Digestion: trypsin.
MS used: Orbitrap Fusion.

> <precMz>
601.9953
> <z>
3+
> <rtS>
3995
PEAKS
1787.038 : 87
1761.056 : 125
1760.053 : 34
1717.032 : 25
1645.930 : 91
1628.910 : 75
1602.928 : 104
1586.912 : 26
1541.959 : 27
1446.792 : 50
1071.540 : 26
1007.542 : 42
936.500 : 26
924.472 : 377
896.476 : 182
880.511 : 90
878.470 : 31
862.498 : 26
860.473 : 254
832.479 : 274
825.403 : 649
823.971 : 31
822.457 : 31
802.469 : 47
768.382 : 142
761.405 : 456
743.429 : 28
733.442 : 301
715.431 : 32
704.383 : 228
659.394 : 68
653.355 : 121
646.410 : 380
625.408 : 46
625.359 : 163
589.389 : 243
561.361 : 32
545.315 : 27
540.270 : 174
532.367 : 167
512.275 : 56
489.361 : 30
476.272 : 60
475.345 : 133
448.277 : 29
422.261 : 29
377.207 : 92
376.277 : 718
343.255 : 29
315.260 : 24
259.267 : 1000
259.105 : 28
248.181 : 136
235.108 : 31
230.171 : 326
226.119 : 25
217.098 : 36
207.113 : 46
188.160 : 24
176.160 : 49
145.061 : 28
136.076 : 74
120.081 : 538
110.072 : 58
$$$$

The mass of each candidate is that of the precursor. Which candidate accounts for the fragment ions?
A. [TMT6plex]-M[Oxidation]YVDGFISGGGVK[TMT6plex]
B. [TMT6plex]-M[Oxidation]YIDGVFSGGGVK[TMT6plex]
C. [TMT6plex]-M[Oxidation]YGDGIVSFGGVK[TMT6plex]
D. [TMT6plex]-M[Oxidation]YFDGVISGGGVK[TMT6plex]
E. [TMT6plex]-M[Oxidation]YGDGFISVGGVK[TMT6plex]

B; [TMT6plex]-M[Oxidation]YIDGVFSGGGVK[TMT6plex]. Matched b and y ion counts: 9 for A, 14 for B, 6 for C, 9 for D and 6 for E.

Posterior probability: 99%
Peak annotations:
- imm. F, 120.081
- imm. Y, 136.076
- internal SG, 145.061
- internal FS-28, 207.113
- internal FS-18, 217.098
- whole tag, 230.171
- internal FS, 235.108
- internal SGGG, 259.105
- y_1, 376.277
- b_1, 377.207
- y_2, 475.345
- b_2-64, 476.272
- a_2, 512.275
- y_3, 532.367
- b_2, 540.270
- y_4, 589.389
- a_3, 625.359
- y_5, 646.410
- b_3, 653.355
- b_4-64, 704.383
- y_6-18, 715.431
- y_6, 733.442
- b_5-64, 761.405
- b_4, 768.382
- b_5, 825.403
- b_6-64, 860.473
- y_7-18, 862.498
- y_7, 880.511
- a_6, 896.476
- b_6, 924.472
- b_7-64, 1007.542
- b_7, 1071.540